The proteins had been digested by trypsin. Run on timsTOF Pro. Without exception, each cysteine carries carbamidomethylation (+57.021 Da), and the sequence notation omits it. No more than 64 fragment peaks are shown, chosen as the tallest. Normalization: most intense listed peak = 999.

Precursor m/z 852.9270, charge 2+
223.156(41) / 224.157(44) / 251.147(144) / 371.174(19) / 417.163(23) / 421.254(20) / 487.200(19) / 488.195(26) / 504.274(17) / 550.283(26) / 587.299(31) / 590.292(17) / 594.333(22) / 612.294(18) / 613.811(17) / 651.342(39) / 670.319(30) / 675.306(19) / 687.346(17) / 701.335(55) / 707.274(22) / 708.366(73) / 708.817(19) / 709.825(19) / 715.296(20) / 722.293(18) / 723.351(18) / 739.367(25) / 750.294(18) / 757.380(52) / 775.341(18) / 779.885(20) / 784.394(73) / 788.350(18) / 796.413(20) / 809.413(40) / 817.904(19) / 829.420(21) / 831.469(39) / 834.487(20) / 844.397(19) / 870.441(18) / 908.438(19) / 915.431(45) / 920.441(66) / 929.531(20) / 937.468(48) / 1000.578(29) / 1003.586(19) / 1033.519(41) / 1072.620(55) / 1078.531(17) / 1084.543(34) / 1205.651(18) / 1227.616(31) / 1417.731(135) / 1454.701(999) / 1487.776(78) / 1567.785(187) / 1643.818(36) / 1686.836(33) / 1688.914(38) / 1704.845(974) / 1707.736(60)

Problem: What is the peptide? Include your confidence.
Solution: HIPMAAFQTGFSLER (near certain, 99%)

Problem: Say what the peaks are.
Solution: 504.27 is y4, 651.34 is y5, 708.37 is y6, 809.41 is y7, 937.47 is y8, 1084.54 is y9, 613.81 is y11++, 1454.70 is y13, 1567.79 is y14, 784.39 is y14++, 251.15 is b2, 550.28 is b5, 701.34 is b13++, 920.44 is y8-NH3, 670.32 is y12-H2O++, 223.16 is a2, 844.40 is prec-NH3++, 1704.85 is prec, 371.17 is int PMAA

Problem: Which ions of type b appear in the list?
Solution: b2, b5 and b13.

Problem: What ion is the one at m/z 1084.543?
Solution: m/z 1084.543: y9, the last 9 residues (FQTGFSLER), charge 1+.